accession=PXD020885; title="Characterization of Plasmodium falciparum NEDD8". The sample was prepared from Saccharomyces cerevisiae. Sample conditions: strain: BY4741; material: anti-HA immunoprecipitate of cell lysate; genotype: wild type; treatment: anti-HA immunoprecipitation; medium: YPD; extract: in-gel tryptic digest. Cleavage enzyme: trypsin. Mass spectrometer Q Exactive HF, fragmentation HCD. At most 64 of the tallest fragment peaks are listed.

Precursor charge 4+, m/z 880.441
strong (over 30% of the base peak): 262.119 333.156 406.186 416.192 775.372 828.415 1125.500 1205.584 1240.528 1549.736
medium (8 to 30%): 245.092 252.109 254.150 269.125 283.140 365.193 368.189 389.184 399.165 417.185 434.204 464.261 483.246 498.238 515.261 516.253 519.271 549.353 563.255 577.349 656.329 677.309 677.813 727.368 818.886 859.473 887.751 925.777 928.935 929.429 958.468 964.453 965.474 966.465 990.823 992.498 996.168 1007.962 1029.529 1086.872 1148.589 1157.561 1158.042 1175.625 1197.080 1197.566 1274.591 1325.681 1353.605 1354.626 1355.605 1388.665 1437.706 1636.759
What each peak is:
ion	m/z
b2-17	245.092
internal NH	252.109
b2	262.119
internal PGQ	283.140
b3	333.156
internal LNH	365.193
y3	406.186
b4-18	416.192
b4	434.204
internal VLNH	464.261
y8^2	483.246
b5-18	515.261
y4	519.271
y9^2	563.255
y5	656.329
y11^2	677.309
y11^2 isotope	677.813
y6	727.368
y13^2	775.372
y14^2	818.886
y7	828.415
y24^3	887.751
y16^2	928.935
y16^2 isotope	929.429
y26^3	958.468
y17^2	964.453
y8	965.474
y27^3	996.168
y18^2	1007.962
y9	1125.500
y22^2	1205.584
y10	1240.528
y11	1353.605
y13	1549.736
y14	1636.759
Match: FNATVIVLNHPGQISAGYSPVLDC(cam)HTAHIAC(cam)R
Est. probability: 99%
Elemental formula: C154H240N46O45S2; Backbone bonds with an ion: 21 of 31; Protein match: Elongation factor 1-alpha (TEF1, P02994); Protein's organism: Saccharomyces cerevisiae; Observed mass: 3517.735 Da; Specificity: one end was not made by the enzyme; Stretches of unproven order: F1-N2, V7-L8, N9-H10, P11-I14, G17-Y18, P20-V21, A30-R32